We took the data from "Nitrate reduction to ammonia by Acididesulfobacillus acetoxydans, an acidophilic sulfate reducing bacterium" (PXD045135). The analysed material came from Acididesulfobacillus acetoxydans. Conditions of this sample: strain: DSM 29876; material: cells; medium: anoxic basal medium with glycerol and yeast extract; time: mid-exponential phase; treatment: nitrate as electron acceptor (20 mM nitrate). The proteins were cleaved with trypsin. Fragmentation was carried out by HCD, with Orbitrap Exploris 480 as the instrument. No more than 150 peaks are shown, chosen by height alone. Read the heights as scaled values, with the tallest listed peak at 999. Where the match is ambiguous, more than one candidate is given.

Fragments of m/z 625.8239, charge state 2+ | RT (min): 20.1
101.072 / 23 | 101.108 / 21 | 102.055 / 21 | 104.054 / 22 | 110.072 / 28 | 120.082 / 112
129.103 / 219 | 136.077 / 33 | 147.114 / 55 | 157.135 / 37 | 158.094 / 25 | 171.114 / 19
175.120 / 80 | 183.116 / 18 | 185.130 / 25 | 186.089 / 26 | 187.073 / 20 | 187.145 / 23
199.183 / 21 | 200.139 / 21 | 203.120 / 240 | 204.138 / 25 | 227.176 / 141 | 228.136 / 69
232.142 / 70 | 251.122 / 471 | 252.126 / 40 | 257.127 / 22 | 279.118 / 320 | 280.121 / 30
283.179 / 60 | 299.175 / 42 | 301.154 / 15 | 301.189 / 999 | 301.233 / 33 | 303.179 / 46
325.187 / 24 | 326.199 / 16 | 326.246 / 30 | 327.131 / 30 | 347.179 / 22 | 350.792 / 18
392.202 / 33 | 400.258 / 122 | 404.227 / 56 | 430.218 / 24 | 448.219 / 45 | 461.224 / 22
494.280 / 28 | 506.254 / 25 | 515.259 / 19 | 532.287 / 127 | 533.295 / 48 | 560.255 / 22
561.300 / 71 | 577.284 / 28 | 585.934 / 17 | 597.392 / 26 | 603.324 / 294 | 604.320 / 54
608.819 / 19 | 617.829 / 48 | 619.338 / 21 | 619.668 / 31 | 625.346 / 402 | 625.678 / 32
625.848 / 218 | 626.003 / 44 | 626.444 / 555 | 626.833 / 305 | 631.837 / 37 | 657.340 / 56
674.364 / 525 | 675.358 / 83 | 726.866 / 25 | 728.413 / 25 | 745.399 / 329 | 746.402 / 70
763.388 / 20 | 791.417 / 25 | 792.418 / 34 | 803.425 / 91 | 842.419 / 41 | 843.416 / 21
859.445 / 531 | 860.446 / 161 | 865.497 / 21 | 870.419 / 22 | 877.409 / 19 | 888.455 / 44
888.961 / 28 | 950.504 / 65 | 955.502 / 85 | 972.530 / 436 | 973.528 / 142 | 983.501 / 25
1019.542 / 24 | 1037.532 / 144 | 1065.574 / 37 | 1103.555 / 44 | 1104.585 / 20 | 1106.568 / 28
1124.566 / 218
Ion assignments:
y1 175.12
y2 232.14
y3 303.18
y4 404.23
y5 532.29
y6 603.32
y7 674.36
y8 745.40
y9 859.45
y10 972.53
b2 279.12
b3 392.20
b5 577.28
y1-NH3 158.09
y5-NH3 515.26
y7-NH3 657.34
y9-NH3 842.42
y10-NH3 955.50
b5-NH3 560.26
a2 251.12
int. NA 186.09
int. LN-CO 200.14
int. LN 228.14
int. NAA 257.13
int. LNA 299.18
int. AQT 301.15
int. MLNA 430.22
Imm-Q 101.07
Imm-M 104.05
Imm-F 120.08
a2 M+1 252.13
b2 M+1 280.12
y5 M+1 533.30
y8 M+1 746.40
y9-NH3 M+1 843.42
y9 M+1 860.45
y10 M+1 973.53
Call: FMLNAAAQTAGR [99%]
Monoisotopic mass: 1249.6237 Da
Protein: NAD kinase (nadK, A0A8S0X609)
Protein positions: 132-143
Taxon: Acididesulfobacillus acetoxydans
Precursor neutral mass: 1249.633 Da